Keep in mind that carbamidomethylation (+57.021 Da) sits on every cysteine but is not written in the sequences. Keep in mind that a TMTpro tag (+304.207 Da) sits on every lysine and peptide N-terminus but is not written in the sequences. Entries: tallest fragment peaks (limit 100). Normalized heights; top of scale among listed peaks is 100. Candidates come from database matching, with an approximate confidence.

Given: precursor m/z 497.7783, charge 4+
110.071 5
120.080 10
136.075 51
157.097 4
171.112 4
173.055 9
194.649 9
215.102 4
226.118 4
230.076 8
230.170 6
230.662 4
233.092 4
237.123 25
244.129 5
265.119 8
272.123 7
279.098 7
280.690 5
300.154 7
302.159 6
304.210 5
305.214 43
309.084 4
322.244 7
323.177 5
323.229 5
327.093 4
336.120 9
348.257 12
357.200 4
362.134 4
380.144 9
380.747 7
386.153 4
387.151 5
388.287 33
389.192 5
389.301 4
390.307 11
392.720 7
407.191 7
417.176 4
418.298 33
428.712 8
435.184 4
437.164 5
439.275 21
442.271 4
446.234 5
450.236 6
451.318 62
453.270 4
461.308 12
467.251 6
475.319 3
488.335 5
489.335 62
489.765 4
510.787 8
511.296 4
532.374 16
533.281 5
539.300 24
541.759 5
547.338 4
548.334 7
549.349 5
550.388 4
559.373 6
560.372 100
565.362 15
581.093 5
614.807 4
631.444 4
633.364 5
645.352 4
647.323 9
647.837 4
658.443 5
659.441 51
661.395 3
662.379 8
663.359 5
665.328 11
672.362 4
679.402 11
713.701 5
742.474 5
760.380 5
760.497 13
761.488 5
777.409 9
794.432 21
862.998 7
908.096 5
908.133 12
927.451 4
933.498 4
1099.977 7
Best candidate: LAAVTYN(+0.98)GVDNNK [95%]
Modifications: deamidation on N7; Formula: C75[13C]14H144N18[15N]4O28; Calculated monoisotopic mass: 1987.0872 Da; Precursor mass error: -1.5 ppm; Share of listed intensity explained: 62%; Bond coverage: 10 of 12; Protein: Septin-7 (SEPTIN7, Q16181); Protein positions: 314-326; Stretches of unproven order: N7-V9
Annotation: 136.075 [imm(Y)]; 157.097 [int(GV)]; 171.112 [int(AV)]; 173.055 [int(N(+0.98)G)]; 215.102 [int(VD)]; 230.076 [int(DN)]; 237.123 [int(TY-28)]; 265.119 [int(TY)]; 272.123 [int(N(+0.98)GV)]; 279.098 [int(YN(+0.98))]; 305.214 [whole tag]; 336.120 [int(YN(+0.98)G)]; 362.134 [int(TYN(+0.98)-18)]; 380.144 [int(TYN(+0.98))]; 387.151 [int(N(+0.98)GVD)]; 390.307 [a1]; 418.298 [b1]; 435.184 [int(YN(+0.98)GV)]; 437.164 [int(TYN(+0.98)G)]; 451.318 [y1]; 467.251 [y6-17^2]; 489.335 [b2]; 532.374 [a3]; 533.281 [y7^2]; 548.334 [y2-17]; 560.372 [b3]; 565.362 [y2]; 614.807 [y8^2]; 631.444 [a4]; 659.441 [b4]; 661.395 [y3-18]; 662.379 [y3-17]; 665.328 [y9^2]; 679.402 [y3]; 742.474 [b5-18]; 760.497 [b5]; 777.409 [y4-17]; 794.432 [y4]; 933.498 [y6-17]

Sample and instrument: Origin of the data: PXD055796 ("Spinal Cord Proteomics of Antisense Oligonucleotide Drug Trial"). Species of origin: Homo sapiens. Conditions of this sample: run type: fraction series; material: spinal cord tissue; extract: high-pH reversed-phase peptide fraction; fraction: 86. The digesting enzyme was trypsin. Run on Orbitrap Astral, fragmented with HCD.